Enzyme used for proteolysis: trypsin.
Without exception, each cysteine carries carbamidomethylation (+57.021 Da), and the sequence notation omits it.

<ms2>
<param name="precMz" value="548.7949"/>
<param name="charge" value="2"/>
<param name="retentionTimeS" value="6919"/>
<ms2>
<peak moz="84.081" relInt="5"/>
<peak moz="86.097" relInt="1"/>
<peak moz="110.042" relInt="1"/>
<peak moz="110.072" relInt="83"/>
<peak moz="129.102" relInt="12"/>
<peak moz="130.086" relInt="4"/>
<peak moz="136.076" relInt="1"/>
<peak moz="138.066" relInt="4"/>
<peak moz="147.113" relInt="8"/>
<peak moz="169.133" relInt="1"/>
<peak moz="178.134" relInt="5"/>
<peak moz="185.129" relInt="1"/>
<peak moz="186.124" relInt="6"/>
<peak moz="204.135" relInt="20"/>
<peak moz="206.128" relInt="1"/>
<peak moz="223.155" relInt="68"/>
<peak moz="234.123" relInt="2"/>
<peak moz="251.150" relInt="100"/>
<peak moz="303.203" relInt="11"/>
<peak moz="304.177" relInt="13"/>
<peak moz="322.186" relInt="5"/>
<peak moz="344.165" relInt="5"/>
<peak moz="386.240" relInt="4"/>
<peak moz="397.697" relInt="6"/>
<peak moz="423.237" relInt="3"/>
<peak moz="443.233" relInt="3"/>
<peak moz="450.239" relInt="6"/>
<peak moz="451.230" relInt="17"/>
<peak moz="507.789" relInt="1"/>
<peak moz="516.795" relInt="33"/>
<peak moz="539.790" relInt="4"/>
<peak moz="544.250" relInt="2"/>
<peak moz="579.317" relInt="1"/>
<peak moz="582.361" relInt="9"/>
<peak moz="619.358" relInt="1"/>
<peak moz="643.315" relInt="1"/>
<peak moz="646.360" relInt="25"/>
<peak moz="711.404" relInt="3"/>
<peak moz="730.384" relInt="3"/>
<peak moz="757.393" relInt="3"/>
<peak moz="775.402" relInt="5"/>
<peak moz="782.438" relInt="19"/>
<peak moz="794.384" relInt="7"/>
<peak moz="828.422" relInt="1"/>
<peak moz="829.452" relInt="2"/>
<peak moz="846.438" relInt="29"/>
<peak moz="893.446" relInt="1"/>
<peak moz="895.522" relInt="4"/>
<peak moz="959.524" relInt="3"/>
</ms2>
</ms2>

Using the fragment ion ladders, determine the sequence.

The 2+ precursor ion, m/z 548.7949, has neutral mass 1095.575 Da.

y ladder, starting at 19.018 for water plus a proton, read from the C-terminus:
y1 147.113: +128.095 = K
y2 204.135: +57.022 = G
y3 303.203: +99.068 = V
y4 450.239: +147.036 = M(+15.99)
y6 646.360: +196.121 = possibly P + V (order not shown)
y7 775.402: +129.042 = E
y8 846.438: +71.036 = A
y9 959.524: +113.086 = L/I
Taking the last y ion from MH+ leaves 137.06 = H

From the N-terminus, the b series, with one proton (1.007) as its origin:
b2 251.150: +250.143 = possibly H + L/I (order not shown)
b3 322.186: +71.036 = A
b4 451.230: +129.044 = E
b(n) 794.384: +343.154 = a gap (residues unknown)
Last b -> MH+ - H2O (whole peptide): 284.19 = possibly K + R (order not shown)

Reading, N- to C-terminus: HLAE<196.121>M(ox)VGK (unresolved stretches are given as masses). Read L as L or I.

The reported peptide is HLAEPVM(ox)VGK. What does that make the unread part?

The gap of 196.121 is PV, calculated 196.121.
The whole peptide comes to 1095.575 Da, against 1095.575 measured.

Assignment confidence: firm, 99%
Fragment assignments: Imm-K-NH3 (84.081) | Imm-L/I (86.097) | Imm-H (110.072) | y1-H2O (129.102) | y1-NH3 (130.086) | y1 (147.113) | internal-LA (185.129) | y2-H2O (186.124) | y2 (204.135) | a2 (223.155) | b2 (251.150) | y3 (303.203) | b3-H2O (304.177) | b3 (322.186) | internal-PVM(ox) (344.165) | y4-CH4SO (386.240) | b7(2+) (397.697) | a4 (423.237) | internal-PVM(ox)V (443.233) | y4 (450.239) | b4 (451.230) | p-CH4SO(2+) (516.795) | p-H2O(2+) (539.790) | y6-CH4SO (582.361) | y6 (646.360) | y7-CH4SO (711.404) | b7-CH4SO (730.384) | y7-H2O (757.393) | y7 (775.402) | y8-CH4SO (782.438) | b7 (794.384) | y8-H2O (828.422) | b8-CH4SO (829.452) | y8 (846.438) | y9-CH4SO (895.522) | y9 (959.524)